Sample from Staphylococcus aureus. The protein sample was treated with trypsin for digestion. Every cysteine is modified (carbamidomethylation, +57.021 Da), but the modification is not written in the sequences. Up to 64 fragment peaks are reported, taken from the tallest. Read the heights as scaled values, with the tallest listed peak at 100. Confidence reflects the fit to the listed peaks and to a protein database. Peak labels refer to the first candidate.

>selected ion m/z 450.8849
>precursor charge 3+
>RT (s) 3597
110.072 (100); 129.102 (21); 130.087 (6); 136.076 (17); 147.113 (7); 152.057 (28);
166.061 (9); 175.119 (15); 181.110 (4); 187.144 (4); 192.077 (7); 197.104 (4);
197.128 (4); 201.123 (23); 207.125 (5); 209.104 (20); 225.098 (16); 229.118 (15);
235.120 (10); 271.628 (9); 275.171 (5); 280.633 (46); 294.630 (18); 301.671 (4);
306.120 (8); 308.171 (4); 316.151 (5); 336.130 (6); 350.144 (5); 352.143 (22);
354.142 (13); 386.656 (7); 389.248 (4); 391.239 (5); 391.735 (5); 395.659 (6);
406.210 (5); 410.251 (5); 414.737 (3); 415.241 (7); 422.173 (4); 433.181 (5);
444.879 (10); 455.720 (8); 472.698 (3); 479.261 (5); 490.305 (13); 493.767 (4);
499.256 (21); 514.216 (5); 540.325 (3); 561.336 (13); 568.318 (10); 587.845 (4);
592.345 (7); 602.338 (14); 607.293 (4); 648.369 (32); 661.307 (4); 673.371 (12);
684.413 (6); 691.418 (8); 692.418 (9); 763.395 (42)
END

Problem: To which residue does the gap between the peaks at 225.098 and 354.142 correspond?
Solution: Taking the difference yields 129.044, in agreement with glutamate (E), residue mass 129.043.

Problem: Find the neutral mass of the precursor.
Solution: Take the m/z, subtract 1.00728, multiply what remains by 3, and you get 1349.633 Da.

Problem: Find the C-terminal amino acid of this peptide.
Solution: It is arginine (R).

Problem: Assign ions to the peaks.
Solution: 175.119 y(1) +R; 389.248 y(3) +TI; 561.336 y(5) +AT; 648.369 y(6) +S; 763.395 y(7) +D; 499.256 y(9)^2 +PH; 607.293 y(11)^2 +SE; 225.098 b(2) +HS; 354.142 b(3) +E; 294.630 b(5)^2 +PH; 352.143 b(6)^2 +D; 395.659 b(7)^2 +S; 336.130 b(3)-H2O; 433.181 b(4)-H2O; 386.656 b(7)-H2O^2; 422.173 b(8)-H2O^2; 472.698 b(9)-H2O^2; 197.104 a(2); 444.879 parent-H2O^3; 207.125 internal PH-CO; 235.120 internal PH; 350.144 internal PHD; 110.072 H immonium

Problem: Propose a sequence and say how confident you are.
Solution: HSEPHDSATTIR
Probability: 0.99

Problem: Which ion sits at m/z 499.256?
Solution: The peak at m/z 499.256 comes from y(9)^2, that is, the last 9 residues (PHDSATTIR), charge 2+.

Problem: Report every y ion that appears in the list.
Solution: y1, y3, y5, y6, y7, y9 and y11.